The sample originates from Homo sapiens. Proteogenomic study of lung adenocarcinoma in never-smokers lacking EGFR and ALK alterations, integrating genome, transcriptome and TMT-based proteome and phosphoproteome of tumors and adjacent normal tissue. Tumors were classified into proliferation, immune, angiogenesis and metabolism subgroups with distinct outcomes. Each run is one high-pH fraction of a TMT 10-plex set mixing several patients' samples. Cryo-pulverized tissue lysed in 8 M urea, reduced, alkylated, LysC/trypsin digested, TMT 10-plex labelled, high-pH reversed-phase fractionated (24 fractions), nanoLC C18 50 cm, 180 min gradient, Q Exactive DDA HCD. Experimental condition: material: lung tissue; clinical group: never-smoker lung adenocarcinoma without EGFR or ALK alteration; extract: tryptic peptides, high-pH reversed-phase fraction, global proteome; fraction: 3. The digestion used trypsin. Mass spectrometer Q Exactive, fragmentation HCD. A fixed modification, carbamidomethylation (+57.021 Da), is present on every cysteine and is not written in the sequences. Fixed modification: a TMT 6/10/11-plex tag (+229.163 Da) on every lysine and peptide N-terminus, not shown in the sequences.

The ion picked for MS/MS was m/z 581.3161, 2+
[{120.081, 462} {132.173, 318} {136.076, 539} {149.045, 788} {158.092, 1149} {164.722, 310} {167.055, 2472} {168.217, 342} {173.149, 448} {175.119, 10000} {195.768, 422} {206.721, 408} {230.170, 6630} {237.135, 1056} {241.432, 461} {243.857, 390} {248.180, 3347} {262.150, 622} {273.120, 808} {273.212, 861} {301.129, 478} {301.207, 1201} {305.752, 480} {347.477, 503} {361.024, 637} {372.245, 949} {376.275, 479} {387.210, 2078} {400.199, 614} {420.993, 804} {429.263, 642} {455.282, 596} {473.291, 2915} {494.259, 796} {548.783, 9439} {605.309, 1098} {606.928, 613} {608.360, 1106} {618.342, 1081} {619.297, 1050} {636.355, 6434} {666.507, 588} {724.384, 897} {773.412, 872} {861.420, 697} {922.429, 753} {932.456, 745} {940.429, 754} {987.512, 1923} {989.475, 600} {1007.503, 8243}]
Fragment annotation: 175.119 -> y1, 861.420 -> y7, 301.207 -> b1, 372.245 -> b2, 473.291 -> b3, 636.355 -> b4, 773.412 -> b5, 387.210 -> b5++, 987.512 -> b7, 494.259 -> b7++, 158.092 -> y1-NH3, 273.120 -> y2-NH3, 455.282 -> b3-H2O, 618.342 -> b4-H2O, 273.212 -> a1, 608.360 -> a4, 237.135 -> internal-HV, 301.129 -> internal-YH, 400.199 -> internal-YHV, 136.076 -> immonium Y, 230.170 -> whole tag
Top candidate: AATYHVDR
Certainty: probable, 95%
Modifications: only the fixed ones
Elemental formula: C48[13C]4H81N14[15N]O15
Precursor mass error: +3.0 ppm
Share of listed intensity explained: 52%
Bond coverage: 6 of 7
Residues whose order the peaks leave open: V6-D7